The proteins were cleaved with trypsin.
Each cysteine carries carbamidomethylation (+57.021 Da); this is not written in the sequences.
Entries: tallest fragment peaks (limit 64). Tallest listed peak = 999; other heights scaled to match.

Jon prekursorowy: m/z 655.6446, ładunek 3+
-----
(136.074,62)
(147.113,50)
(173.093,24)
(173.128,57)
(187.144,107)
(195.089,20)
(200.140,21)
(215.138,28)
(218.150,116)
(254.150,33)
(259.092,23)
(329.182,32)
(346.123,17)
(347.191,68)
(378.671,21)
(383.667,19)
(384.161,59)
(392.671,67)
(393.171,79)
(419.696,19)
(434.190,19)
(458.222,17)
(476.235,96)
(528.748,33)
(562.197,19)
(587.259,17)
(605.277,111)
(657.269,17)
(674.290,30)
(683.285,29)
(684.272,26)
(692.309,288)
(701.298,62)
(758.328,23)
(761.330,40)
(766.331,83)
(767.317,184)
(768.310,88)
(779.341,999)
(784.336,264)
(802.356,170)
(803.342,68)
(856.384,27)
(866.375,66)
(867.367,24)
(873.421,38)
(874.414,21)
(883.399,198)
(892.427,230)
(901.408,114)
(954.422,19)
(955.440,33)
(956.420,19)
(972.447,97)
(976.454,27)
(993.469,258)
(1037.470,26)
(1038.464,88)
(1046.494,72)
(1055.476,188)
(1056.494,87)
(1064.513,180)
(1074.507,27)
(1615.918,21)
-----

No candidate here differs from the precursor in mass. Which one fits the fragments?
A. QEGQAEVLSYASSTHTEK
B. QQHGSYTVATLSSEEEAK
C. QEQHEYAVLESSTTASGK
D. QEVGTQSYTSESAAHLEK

Choice B, QQHGSYTVATLSSEEEAK. b and y ions matched to peaks: 1 for A, 14 for B, 2 for C and 1 for D.

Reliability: secure
Ions assigned:
* 136.07 = imm(Y)
* 147.11 = y1
* 173.09 = internal AT
* 187.14 = internal TL-28
* 195.09 = internal HG
* 200.14 = y2-18
* 215.14 = internal TL
* 218.15 = y2
* 259.09 = internal EE
* 329.18 = y3-18
* 346.12 = internal SEE
* 347.19 = y3
* 392.67 = b7-18^2
* 393.17 = b7-17^2
* 458.22 = y4-18
* 476.24 = y4
* 528.75 = b10-17^2
* 587.26 = y5-18
* 605.28 = y5
* 674.29 = y6-18
* 683.29 = b6-18
* 684.27 = b6-17
* 692.31 = y6
* 701.30 = b6
* 761.33 = y7-18
* 779.34 = y7
* 784.34 = b7-18
* 802.36 = b7
* 873.42 = a8
* 874.41 = y8-18
* 883.40 = b8-18
* 892.43 = y8
* 901.41 = b8
* 955.44 = b9-17
* 972.45 = b9
* 976.45 = y9-17
* 993.47 = y9
* 1046.49 = y10-18
* 1055.48 = b10-18
* 1064.51 = y10